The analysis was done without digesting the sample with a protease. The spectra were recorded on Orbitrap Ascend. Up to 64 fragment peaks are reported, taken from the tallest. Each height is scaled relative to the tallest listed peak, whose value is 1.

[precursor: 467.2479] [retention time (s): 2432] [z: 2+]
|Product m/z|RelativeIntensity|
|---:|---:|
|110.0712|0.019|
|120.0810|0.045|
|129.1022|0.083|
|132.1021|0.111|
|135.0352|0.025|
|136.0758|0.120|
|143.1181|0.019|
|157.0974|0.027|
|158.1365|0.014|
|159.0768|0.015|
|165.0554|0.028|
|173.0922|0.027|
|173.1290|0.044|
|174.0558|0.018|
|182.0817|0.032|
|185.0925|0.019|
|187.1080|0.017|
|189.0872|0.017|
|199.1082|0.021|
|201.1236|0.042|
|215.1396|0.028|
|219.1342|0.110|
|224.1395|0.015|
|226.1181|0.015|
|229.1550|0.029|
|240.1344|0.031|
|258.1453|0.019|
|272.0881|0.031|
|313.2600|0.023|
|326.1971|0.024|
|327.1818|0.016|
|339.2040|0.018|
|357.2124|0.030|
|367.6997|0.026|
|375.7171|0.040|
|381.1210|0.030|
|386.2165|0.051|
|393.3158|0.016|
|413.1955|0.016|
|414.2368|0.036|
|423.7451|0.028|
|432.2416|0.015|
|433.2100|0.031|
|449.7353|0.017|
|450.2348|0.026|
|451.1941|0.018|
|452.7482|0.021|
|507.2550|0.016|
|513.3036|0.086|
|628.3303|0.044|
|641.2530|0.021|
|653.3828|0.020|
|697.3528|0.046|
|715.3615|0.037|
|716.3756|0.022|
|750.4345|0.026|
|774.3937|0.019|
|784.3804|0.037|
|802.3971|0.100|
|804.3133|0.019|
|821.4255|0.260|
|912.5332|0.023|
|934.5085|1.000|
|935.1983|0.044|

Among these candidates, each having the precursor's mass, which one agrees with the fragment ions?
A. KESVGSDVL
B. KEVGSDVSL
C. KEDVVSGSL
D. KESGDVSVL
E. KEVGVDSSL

Choose E, KEVGVDSSL.

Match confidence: very high, 99%
Peak labels:
132.1021  y1
219.1342  y2
258.1453  b2
357.2124  b3
414.2368  b4
513.3036  b5
628.3303  b6
715.3615  b7
802.3971  b8
201.1236  y2-H2O
240.1344  b2-H2O
339.2040  b3-H2O
199.1082  b4-NH3++
697.3528  b7-H2O
784.3804  b8-H2O